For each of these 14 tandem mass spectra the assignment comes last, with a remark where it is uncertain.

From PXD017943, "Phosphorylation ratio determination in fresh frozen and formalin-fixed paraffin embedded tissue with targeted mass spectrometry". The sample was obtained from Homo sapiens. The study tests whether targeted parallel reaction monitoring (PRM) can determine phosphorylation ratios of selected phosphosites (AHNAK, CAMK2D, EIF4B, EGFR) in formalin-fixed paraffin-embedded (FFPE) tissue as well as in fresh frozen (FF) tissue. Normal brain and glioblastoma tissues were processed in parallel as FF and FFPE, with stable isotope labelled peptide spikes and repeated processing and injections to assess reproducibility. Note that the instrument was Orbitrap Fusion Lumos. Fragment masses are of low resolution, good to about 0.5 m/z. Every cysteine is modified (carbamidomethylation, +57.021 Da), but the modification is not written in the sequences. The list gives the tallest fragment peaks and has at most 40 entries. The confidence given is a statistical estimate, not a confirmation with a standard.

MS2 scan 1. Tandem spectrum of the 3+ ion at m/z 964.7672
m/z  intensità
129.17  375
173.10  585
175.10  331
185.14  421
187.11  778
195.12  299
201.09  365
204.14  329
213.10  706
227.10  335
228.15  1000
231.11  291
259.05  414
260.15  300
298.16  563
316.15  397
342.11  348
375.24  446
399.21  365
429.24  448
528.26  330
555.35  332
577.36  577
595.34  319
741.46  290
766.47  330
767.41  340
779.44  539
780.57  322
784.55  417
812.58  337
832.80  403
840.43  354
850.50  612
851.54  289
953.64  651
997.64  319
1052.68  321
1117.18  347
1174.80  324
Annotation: nothing assigned
Candidates: unassigned
Observed mass: 2891.280 Da

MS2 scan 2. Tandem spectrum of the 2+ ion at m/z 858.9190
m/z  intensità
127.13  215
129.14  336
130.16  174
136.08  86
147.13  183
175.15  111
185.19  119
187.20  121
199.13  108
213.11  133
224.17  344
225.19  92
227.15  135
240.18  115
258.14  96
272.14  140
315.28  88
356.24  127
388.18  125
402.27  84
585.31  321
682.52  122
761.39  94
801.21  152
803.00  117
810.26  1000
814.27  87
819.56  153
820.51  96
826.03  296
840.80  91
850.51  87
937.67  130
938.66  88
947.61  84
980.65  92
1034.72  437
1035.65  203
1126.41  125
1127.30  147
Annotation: nothing assigned
Candidates: none found
Observed mass: 1715.823 Da

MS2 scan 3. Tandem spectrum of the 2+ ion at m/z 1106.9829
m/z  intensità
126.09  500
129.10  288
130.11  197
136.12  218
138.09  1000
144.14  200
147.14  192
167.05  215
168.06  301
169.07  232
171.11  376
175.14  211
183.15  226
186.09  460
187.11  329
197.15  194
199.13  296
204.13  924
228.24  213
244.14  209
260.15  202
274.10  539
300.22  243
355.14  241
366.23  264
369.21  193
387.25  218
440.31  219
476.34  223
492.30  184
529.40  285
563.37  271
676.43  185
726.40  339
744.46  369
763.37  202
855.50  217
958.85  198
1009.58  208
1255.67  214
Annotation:
147.14  y1
260.15  y2
476.34  y4
563.37  y5
726.40  y6
855.50  y7
171.11  b2
300.22  b3
387.25  b4
129.10  y1-H2O
369.21  b4-H2O
136.12  immonium Y
Candidates: {"LGESVQDLSS[+79.9663]FDEYSSELK": "weak, 55%", "LGESVQDLS[+79.9663]SFDEYSSELK": "weak, 45%"}
Source protein: V-type proton ATPase subunit H (ATP6V1H, Q9UI12)
Protein positions: 342-360
Observed mass: 2211.951 Da

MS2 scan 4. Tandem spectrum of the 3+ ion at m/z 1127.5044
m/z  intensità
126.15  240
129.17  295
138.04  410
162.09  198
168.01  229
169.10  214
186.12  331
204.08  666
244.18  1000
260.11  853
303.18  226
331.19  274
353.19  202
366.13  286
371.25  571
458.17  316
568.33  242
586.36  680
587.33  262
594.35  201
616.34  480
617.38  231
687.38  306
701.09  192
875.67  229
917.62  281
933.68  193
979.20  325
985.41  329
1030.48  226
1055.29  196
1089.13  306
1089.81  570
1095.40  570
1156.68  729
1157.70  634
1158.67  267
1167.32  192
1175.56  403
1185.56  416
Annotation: nothing assigned
Candidates: no confident match
Observed mass: 3379.491 Da

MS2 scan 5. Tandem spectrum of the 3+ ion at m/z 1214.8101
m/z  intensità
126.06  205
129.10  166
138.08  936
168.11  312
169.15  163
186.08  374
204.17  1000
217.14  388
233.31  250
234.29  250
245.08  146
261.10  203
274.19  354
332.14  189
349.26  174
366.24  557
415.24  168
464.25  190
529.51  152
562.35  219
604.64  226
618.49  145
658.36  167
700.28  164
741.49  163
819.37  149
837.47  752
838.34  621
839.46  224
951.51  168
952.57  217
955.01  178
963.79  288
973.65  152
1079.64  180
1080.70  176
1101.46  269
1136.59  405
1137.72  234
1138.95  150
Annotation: nothing assigned
Candidates: unidentified
Observed mass: 3641.408 Da

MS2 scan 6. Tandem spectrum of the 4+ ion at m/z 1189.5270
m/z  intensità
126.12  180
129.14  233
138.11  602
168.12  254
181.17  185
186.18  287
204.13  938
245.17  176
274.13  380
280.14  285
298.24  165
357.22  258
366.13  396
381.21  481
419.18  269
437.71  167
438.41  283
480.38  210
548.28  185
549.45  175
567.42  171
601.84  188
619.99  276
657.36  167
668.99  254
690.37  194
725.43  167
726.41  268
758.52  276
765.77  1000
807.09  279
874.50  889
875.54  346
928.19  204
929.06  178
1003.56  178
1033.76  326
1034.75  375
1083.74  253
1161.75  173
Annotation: nothing assigned
Candidates: no peptide assigned
Observed mass: 4754.079 Da

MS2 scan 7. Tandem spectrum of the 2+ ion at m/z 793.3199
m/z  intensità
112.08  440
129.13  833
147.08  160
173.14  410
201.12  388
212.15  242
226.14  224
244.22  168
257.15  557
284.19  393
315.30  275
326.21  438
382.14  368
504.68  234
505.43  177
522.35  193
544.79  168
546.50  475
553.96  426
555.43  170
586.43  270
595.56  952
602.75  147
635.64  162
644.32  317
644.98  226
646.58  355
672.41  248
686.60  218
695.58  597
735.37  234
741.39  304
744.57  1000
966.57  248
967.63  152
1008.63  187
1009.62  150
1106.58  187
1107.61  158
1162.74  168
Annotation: nothing assigned
Candidates: no peptide assigned
Observed mass: 1584.625 Da

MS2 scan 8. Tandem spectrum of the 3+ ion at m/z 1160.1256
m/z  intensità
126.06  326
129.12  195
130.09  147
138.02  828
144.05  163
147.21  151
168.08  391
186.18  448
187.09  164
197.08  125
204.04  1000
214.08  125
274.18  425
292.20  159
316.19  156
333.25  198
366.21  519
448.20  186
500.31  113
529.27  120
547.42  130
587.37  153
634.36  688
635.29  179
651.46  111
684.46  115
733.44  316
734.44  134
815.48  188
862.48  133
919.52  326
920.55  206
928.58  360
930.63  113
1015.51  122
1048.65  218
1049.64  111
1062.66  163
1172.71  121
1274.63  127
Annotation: nothing assigned
Candidates: no reliable match
Observed mass: 3477.355 Da

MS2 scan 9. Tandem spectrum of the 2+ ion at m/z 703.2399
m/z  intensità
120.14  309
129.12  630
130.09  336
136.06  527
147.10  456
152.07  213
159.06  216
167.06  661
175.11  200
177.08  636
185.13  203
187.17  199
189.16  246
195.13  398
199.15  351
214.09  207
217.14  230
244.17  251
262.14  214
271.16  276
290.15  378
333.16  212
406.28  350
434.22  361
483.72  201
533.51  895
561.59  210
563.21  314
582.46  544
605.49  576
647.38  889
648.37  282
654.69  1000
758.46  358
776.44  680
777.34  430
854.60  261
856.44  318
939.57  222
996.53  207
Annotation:
147.10  y1
333.16  y2
129.12  y1-H2O
647.38  y6-H3PO4
776.44  y7-H3PO4
939.57  y8-H3PO4
996.53  y9-H3PO4
582.46  y10-H3PO4²⁺
214.09  b3-H3PO4
271.16  b4-H3PO4
434.22  b5-H3PO4
563.21  b6-H3PO4
654.69  prec-H3PO4²⁺
136.06  immonium Y
159.06  immonium W
648.37  y6-H3PO4+i
777.34  y7-H3PO4+i
Candidates: {"SGS[+79.9663]GYEGS[+79.9663]TSWK": "very weak, 25%", "SGS[+79.9663]GYEGSTS[+79.9663]WK": "very weak, 20%", "SGS[+79.9663]GYEGST[+79.9663]SWK": "very weak, 20%", "S[+79.9663]GSGYEGS[+79.9663]TSWK": "very weak, 10%"}
Observed mass: 1404.465 Da

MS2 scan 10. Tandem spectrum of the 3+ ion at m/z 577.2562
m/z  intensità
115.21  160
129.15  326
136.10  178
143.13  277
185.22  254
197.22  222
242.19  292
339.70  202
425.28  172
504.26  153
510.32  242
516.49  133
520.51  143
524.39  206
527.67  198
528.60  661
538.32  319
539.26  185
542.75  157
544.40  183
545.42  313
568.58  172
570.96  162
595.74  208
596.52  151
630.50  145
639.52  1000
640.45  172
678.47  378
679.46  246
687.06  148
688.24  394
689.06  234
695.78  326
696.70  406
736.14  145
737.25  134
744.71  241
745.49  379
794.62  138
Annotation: nothing assigned
Candidates: no peptide assigned
Observed mass: 1728.747 Da

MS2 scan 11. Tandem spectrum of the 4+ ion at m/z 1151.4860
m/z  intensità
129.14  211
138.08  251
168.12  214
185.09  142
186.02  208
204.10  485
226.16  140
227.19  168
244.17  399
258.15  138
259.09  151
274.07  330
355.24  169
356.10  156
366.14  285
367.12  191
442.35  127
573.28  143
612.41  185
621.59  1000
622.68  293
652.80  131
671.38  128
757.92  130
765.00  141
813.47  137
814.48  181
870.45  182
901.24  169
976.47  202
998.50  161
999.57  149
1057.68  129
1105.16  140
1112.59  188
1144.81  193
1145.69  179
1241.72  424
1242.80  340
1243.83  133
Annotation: nothing assigned
Candidates: not identified
Observed mass: 4601.915 Da

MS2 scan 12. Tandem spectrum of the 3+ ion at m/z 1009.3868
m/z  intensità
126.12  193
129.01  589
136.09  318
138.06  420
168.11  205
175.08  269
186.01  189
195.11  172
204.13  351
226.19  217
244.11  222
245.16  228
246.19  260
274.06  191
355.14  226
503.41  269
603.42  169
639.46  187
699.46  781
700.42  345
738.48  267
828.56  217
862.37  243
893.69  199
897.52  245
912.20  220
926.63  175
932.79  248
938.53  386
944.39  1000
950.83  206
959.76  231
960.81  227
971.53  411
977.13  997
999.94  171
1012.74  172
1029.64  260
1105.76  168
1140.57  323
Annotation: nothing assigned
Candidates: no reliable match
Observed mass: 3025.139 Da

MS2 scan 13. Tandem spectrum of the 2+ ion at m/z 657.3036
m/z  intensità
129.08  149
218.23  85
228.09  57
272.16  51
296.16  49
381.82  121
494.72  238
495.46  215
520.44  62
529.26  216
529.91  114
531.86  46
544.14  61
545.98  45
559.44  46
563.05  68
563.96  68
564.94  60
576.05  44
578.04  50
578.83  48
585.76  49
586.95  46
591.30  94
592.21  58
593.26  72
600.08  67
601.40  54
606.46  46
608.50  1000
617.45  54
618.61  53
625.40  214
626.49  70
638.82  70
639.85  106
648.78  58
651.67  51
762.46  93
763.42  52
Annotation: nothing assigned
Candidates: unidentified
Observed mass: 1312.593 Da

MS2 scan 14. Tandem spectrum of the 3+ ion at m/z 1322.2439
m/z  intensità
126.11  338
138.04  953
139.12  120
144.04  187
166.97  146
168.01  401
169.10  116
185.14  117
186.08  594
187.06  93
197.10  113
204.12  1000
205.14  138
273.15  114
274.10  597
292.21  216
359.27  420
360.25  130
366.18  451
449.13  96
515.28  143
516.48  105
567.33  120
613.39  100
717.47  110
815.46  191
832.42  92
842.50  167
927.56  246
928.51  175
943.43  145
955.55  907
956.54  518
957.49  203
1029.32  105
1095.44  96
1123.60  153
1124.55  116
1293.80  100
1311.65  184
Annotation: nothing assigned
Candidates: unidentified
Observed mass: 3963.710 Da